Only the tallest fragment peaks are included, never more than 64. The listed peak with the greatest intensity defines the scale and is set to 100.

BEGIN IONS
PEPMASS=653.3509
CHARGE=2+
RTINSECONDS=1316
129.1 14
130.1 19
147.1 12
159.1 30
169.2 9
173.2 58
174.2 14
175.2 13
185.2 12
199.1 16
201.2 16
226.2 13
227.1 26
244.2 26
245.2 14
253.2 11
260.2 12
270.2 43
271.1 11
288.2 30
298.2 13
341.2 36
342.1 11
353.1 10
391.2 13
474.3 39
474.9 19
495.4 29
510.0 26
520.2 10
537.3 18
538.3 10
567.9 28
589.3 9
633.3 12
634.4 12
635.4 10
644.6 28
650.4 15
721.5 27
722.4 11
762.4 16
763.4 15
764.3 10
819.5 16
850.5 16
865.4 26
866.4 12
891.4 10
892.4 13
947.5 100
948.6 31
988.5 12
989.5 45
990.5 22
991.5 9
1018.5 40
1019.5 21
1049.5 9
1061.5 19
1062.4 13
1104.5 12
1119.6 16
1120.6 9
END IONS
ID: WTAPEAIAYRK (confidence 99%)
PTMs: none
Molecular formula: C61H92N16O16
Theoretical neutral mass: 1304.6877 Da
Explained intensity: 44%
Backbone bonds with an ion: 8 of 10
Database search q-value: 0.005
Neutral mass: 1304.687 Da
Peaks accounted for: y8 (947.5), b2-18 (270.2), y9 (1018.5), y8^2 (474.3), b3-18 (341.2), y8 isotope (948.6), b2 (288.2), parent-18^2 (644.6), y6 (721.5), y9^2 (510.0), y9 isotope (1019.5), y1-17 (130.1), y4 (537.3), y7 (850.5), y10 (1119.6), y5 (650.4), y1-18 (129.1), a2 (260.2), y1 (147.1), y6 isotope (722.4), y10 isotope (1120.6)

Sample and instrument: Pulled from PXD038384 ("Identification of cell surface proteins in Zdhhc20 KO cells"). The origin of the sample is Mus musculus. Recorded for this sample: material: pancreatic cancer cells; genotype: wild type (parental); extract: cell surface biotinylation enrichment. Proteins were digested with trypsin. Mass spectrometer Orbitrap Fusion Lumos, fragmentation HCD. The fragment scans are low resolution (about ±0.5 m/z).